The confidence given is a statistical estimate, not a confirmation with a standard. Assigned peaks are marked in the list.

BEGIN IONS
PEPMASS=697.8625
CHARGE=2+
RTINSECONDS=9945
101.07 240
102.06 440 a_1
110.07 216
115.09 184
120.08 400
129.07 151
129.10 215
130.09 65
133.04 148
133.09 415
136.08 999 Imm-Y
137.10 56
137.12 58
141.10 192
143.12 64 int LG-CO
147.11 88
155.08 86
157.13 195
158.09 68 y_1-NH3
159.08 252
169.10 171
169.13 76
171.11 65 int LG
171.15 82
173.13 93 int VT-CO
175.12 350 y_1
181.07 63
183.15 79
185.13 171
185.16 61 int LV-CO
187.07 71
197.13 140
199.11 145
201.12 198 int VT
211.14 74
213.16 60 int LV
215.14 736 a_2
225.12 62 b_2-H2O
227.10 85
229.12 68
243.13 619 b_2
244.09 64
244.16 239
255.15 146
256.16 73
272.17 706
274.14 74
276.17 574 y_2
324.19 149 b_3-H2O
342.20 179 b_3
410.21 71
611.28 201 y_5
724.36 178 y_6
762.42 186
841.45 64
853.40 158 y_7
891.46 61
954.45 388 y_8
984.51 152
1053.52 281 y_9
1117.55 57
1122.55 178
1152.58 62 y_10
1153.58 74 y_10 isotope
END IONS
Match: ELVVTQ[Deamidated]LGYDTR (confidence 0.99)
Modifications: deamidation on Q6
Chemical formula: C61H99N15O22
Monoisotopic mass: 1393.7089 Da
Mass error: +1.1 ppm
Intensity explained: 49%
Bonds covered: 8 of 11
Protein match: ATP-dependent 6-phosphofructokinase, platelet type (PFKP, Q01813)
Residues: 290-301

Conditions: This sample is of Homo sapiens origin. Conditions of this sample: material: eutopic endometrial stromal cells; clinical group: control (no endometriosis); method: SILAC spike-in standard, Q Exactive LC-MS/MS. For digestion, trypsin was used. The data were collected using HCD fragmentation.